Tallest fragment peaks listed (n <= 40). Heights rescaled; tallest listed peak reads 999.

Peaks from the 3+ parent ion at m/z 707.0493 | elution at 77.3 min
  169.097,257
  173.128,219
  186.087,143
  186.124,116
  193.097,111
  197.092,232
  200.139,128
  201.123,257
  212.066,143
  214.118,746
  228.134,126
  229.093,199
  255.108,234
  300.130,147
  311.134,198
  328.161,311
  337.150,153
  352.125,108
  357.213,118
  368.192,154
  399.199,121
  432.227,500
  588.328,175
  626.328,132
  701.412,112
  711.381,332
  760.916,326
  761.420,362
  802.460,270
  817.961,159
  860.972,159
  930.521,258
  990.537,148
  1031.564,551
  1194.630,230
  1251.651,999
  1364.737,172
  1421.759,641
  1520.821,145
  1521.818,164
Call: VNNASLVGIGYTQTLRPGMK
Reliability: 99%
Modifications: none
Theoretical neutral mass: 2118.1256 Da
Mass error: +0.2 ppm
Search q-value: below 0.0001
Precursor neutral mass: 2118.126 Da
Labelled peaks: 432.23 is y4, 588.33 is y5, 701.41 is y6, 802.46 is y7, 930.52 is y8, 1031.56 is y9, 1194.63 is y10, 1251.65 is y11, 626.33 is y11++, 1364.74 is y12, 1421.76 is y13, 711.38 is y13++, 1520.82 is y14, 760.92 is y14++, 860.97 is y16++, 214.12 is b2, 328.16 is b3, 399.20 is b4, 197.09 is b2-NH3, 311.13 is b3-NH3, 186.12 is a2, 173.13 is internal-SL-CO, 186.09 is internal-NA, 201.12 is internal-SL, 228.13 is internal-GIG, 229.09 is internal-NN, 300.13 is internal-NNA, 357.21 is internal-SLVG, 761.42 is y14++ 13C, 1521.82 is y14 13C

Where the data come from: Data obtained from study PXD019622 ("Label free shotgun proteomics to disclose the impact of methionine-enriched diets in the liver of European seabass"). Source organism: Dicentrarchus labrax. Conditions of this sample: material: liver; time: 85 days of feeding. Proteolysis was carried out with trypsin. The experiment used Q Exactive as its mass spectrometer.